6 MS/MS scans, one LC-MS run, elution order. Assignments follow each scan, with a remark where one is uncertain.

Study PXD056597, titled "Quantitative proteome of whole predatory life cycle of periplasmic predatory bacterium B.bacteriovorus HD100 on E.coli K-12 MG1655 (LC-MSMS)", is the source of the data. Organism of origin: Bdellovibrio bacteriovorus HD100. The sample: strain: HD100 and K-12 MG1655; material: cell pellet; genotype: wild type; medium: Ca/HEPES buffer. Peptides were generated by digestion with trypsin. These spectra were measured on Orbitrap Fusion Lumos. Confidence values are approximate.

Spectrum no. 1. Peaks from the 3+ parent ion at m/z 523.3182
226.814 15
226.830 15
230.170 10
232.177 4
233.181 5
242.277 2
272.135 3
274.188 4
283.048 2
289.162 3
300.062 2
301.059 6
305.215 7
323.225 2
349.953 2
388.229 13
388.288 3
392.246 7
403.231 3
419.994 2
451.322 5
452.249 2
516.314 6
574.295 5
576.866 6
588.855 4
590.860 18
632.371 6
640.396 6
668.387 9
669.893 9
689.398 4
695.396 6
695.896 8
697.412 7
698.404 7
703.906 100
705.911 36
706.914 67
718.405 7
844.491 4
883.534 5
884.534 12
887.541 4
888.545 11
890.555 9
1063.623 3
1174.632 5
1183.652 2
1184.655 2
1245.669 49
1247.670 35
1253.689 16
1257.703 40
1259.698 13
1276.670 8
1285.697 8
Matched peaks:
y3 +GGR 289.16
y4 +V 388.23
y6 +GE 574.30
y8 +GK[TMTpro] 1063.62
y9++ +L 588.86
b1 +[TMTpro]-S 392.25
b6++ 590.86
b7++ +V 640.40
b9++ +GG 697.41
y3-NH3 272.14
tag ion 305.22
Ranking:
* [TMTpro]-SLGK[TMTpro]GEVGGR - 55%
* [TMTpro]-SIGK[TMTpro]GEVGGR - 30%
I/L variants: identical fragment masses.

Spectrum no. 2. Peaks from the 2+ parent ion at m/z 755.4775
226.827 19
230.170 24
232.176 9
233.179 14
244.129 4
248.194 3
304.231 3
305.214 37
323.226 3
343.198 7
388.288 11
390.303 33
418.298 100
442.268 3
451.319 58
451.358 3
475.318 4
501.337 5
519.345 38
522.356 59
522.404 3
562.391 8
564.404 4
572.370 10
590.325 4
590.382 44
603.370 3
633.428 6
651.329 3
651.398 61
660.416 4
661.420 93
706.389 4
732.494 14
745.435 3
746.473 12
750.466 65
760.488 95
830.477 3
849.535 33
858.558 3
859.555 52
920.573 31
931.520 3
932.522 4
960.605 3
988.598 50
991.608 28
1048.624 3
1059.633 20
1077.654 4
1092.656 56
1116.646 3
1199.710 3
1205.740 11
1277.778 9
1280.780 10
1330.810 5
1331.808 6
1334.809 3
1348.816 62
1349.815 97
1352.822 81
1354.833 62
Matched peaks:
y1 +K[TMTpro] 451.32
y2 +A 522.36
y3 +E 651.40
y4 +V 750.47
y5 +V 849.54
y6 +A 920.57
y7 +A 991.61
y8 +T 1092.66
b1 +[TMTpro]-I 418.30
b2 +T 519.35
b3 +A 590.38
b4 +A 661.42
b5 +V 760.49
b6 +V 859.56
b7 +E 988.60
b8 +A 1059.63
b2-H2O 501.34
b3-H2O 572.37
a1 390.30
a3 562.39
a4 633.43
a5 732.49
a7 960.61
prec-H2O++ 746.47
TAA internal 244.13
TAAV internal 343.20
tag ion 305.21
Ranking:
* [TMTpro]-ITAAVVEAK[TMTpro] - 99%
PTMs: a TMTpro tag on the N-terminus and a TMTpro tag on K9
Calculated monoisotopic mass: 1508.9423 Da
Precursor mass error: -1.2 ppm
Share of listed intensity explained: 67%
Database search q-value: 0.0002
Order taken from the database: none

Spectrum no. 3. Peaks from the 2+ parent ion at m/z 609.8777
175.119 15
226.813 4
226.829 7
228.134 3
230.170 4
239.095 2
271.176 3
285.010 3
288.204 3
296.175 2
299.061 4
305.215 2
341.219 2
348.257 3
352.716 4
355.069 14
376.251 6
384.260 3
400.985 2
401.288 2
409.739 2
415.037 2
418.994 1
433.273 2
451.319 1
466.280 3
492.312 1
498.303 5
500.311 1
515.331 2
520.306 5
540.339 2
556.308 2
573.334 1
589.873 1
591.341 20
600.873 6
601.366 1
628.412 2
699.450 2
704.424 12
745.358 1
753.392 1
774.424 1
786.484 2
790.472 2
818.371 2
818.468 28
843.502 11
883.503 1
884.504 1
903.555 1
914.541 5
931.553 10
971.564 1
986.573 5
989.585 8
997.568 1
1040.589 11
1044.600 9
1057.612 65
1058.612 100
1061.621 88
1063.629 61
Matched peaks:
y1 +R 175.12
y2 +I 288.20
y3 +L 401.29
y4 +N 515.33
y5 +L 628.41
y6 +A 699.45
y7 +S 786.48
y8 +G 843.50
b1 +[TMTpro]-A 376.25
b2 +G 433.27
b3 +S 520.31
b4 +A 591.34
b5 +L 704.42
b6 +N 818.47
b7 +L 931.55
y2-NH3 271.18
y3-NH3 384.26
y4-NH3 498.30
b4-H2O 573.33
a1 348.26
a3 492.31
a6 790.47
a7 903.56
prec-H2O++ 600.87
prec-NH3++ 601.37
LNL internal 341.22
tag ion 305.22
Ranking:
* [TMTpro]-AGSALNLIR - 99%
PTMs: a TMTpro tag on the N-terminus
Calculated monoisotopic mass: 1217.7417 Da
Precursor mass error: -0.7 ppm
Share of listed intensity explained: 26%
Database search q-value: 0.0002
Order taken from the database: none

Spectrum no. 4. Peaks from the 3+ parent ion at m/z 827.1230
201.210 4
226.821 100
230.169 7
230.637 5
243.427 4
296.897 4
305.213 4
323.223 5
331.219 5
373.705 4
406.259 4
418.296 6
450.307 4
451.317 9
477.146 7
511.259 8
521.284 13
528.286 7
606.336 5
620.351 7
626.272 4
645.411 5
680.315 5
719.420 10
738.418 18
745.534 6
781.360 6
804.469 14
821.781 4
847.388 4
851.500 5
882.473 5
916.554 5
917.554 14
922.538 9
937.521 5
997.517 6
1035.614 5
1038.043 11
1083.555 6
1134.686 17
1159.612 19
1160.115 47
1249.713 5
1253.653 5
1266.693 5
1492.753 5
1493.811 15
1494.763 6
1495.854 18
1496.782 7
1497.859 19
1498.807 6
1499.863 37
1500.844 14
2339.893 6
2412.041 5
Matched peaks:
y2 +RR 331.22
y3++ +E 230.64
y16++ 937.52
b1 +[TMTpro]-T 406.26
b3 +AE 606.34
b4 +L 719.42
b5 +Y 882.47
b7 +SN 1083.56
b9 +LG 1253.65
y8-NH3 997.52
y11-NH3 1266.69
y13-NH3 1493.81
tag ion 305.21
Ranking:
* [TMTpro]-TAELYSNLGIVQLAQNERR - 90%
PTMs: a TMTpro tag on the N-terminus
Calculated monoisotopic mass: 2478.3515 Da
Precursor mass error: -1.8 ppm
Share of listed intensity explained: 13%
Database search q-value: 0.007
Order taken from the database: A2-E3, S6-N7, L8-G9, I10-N16
Likely interfering peptide: [TMTpro]-TDVLALPLPQQR/2 at m/z 827.99, with b2 521.28, y4 528.29, b3 620.35, y6 738.42, b5 804.47, y7 851.50, b6 917.55, y8 922.54, y10 1134.69, y11 1249.71

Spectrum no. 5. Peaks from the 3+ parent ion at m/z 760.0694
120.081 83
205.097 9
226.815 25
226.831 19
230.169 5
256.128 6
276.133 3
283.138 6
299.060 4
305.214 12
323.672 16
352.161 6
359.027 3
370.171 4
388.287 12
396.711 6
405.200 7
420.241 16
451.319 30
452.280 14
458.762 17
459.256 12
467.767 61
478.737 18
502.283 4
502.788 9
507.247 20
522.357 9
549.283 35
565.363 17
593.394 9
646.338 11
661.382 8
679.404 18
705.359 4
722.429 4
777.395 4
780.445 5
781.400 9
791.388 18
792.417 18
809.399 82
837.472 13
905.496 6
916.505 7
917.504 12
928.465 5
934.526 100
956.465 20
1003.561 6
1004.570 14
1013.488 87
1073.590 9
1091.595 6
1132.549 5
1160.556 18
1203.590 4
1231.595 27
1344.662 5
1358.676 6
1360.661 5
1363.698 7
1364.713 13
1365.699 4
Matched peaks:
y1 +K[TMTpro] 451.32
y2 +N 565.36
y3 +N 679.40
y4 +T 780.45
y5 +G 837.47
y6 +P 934.53
y6++ 467.77
b1 +[TMTpro]-D 420.24
b2 +E 549.28
b3 +P 646.34
b4 +Y 809.40
b5 +F 956.47
b6 +G 1013.49
b7 +F 1160.56
b8 +A 1231.60
y6-NH3 917.50
y6-H2O++ 458.76
y6-NH3++ 459.26
b4-H2O 791.39
a4 781.40
a5 928.47
FG internal 205.10
PGT internal 256.13
GFA internal 276.13
PGTN internal 370.17
F immonium 120.08
tag ion 305.21
Ranking:
* [TMTpro]-DEPYFGFAIPGTNNK[TMTpro] - 99%
PTMs: a TMTpro tag on the N-terminus and a TMTpro tag on K15
Calculated monoisotopic mass: 2277.1927 Da
Precursor mass error: -2.8 ppm
Share of listed intensity explained: 69%
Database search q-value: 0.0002
Order taken from the database: none

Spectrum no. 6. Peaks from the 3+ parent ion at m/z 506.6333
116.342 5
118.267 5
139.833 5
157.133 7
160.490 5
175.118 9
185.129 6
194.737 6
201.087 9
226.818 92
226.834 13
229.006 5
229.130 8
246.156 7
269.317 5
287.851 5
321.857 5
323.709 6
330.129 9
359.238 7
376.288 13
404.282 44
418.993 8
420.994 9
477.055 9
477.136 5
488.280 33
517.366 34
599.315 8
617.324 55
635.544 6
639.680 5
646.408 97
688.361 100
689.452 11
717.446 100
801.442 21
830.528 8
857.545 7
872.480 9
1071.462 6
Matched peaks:
y1 +R 175.12
y2 +A 246.16
y3 +L 359.24
y4 +E 488.28
y5 +E 617.32
y6 +A 688.36
y7 +L 801.44
y8 +A 872.48
b1 +[TMTpro]-V 404.28
b2 +L 517.37
b3 +E 646.41
b4 +A 717.45
b5 +L 830.53
y2-NH3 229.13
y5-H2O 599.32
a1 376.29
a4 689.45
AL-CO internal 157.13
AL internal 185.13
EA internal 201.09
AEE internal 330.13
Ranking:
* [TMTpro]-VLEALAEELAR - 99%
PTMs: a TMTpro tag on the N-terminus
Calculated monoisotopic mass: 1516.8785 Da
Precursor mass error: -0.3 ppm
Share of listed intensity explained: 74%
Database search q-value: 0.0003
Order taken from the database: none